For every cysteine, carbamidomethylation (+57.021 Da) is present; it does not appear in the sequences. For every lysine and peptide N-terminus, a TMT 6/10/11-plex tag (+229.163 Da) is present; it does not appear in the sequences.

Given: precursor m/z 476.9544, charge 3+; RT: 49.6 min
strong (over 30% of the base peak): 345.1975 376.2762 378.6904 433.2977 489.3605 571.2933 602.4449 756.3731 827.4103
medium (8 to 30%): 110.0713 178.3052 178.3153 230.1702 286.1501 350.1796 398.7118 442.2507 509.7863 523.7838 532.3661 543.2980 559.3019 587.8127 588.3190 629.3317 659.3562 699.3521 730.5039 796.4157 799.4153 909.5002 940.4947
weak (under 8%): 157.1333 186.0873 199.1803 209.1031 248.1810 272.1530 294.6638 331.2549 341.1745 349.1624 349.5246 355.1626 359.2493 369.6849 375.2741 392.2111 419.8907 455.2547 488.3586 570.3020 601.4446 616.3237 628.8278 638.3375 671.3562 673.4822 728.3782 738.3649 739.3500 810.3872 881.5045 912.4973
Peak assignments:
m/z 376.2762: y1 +K
m/z 489.3605: y2 +L
m/z 602.4449: y3 +L
m/z 673.4822: y4 +A
m/z 730.5039: y5 +G
m/z 345.1975: b1 +D
m/z 442.2507: b2 +P
m/z 571.2933: b3 +E
m/z 699.3521: b4 +Q
m/z 756.3731: b5 +G
m/z 827.4103: b6 +A
m/z 940.4947: b7 +L
m/z 359.2493: y1-NH3
m/z 738.3649: b5-H2O
m/z 739.3500: b5-NH3
m/z 810.3872: b6-NH3
m/z 543.2980: a3
m/z 671.3562: a4
m/z 728.3782: a5
m/z 799.4153: a6
m/z 912.4973: a7
m/z 186.0873: internal-QG
m/z 355.1626: internal-PEQ
m/z 230.1702: tag ion
Matches:
* DPEQGALLK - 0.99
PTMs: only the fixed ones
Molecular formula: C58[13C]8H111N13[15N]2O19
Theoretical neutral mass: 1427.8390 Da
Mass error: +1.7 ppm
Measured neutral mass: 1427.841 Da
Probably mixed in: LSGGDHIHAGTVVGK [z=4] - y2 433.2977, y3 532.3661, b5 659.3562, b6 796.4157, b7 909.5002

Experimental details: This one is from Arabidopsis thaliana. Protease for the digest: trypsin. Recorded with HCD fragmentation (instrument: Orbitrap Fusion Lumos).